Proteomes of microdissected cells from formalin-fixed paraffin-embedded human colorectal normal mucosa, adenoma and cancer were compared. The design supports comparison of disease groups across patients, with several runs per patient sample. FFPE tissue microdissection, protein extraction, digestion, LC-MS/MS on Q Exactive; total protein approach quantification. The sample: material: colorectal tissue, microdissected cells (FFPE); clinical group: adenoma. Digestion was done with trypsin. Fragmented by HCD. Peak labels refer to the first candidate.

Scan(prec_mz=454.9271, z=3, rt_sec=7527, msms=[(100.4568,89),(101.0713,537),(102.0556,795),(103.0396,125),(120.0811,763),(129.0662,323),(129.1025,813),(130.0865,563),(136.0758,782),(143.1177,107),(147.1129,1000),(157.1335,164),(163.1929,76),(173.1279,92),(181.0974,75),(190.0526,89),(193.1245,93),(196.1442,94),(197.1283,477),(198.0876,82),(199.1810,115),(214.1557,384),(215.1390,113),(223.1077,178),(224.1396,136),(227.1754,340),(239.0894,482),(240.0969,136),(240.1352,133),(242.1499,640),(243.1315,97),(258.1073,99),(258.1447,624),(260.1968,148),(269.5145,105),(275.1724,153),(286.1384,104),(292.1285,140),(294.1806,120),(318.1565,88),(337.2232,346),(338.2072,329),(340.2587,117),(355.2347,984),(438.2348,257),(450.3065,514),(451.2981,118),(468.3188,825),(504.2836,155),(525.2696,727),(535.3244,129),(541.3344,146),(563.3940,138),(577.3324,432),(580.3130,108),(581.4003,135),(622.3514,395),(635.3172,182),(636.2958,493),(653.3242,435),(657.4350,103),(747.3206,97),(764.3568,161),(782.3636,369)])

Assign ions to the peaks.
147.1129 -> y1, 275.1724 -> y2, 438.2348 -> y3, 525.2696 -> y4, 653.3242 -> y5, 782.3636 -> y6, 242.1499 -> b2, 355.2347 -> b3, 468.3188 -> b4, 581.4003 -> b5, 129.1025 -> y1-H2O, 130.0865 -> y1-NH3, 258.1447 -> y2-NH3, 635.3172 -> y5-H2O, 636.2958 -> y5-NH3, 318.1565 -> y5-H2O^2, 764.3568 -> y6-H2O, 224.1396 -> b2-H2O, 337.2232 -> b3-H2O, 338.2072 -> b3-NH3, 450.3065 -> b4-H2O, 451.2981 -> b4-NH3, 563.3940 -> b5-H2O, 101.0713 -> a1, 214.1557 -> a2, 199.1810 -> internal-II-CO, 227.1754 -> internal-II, 240.0969 -> internal-EQ-H2O, 258.1073 -> internal-EQ, 292.1285 -> internal-YQ, 340.2587 -> internal-IIL, 102.0556 -> imm(E), 136.0758 -> imm(Y)

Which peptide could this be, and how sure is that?
* QIILLEQSYQK 0.99

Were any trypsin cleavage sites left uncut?
None were missed.

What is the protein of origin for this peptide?
Intermembrane lipid transfer protein VPS13C (VPS13C, Q709C8), residues 3134 to 3144.

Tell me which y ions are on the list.
y1, y2, y3, y4, y5 and y6.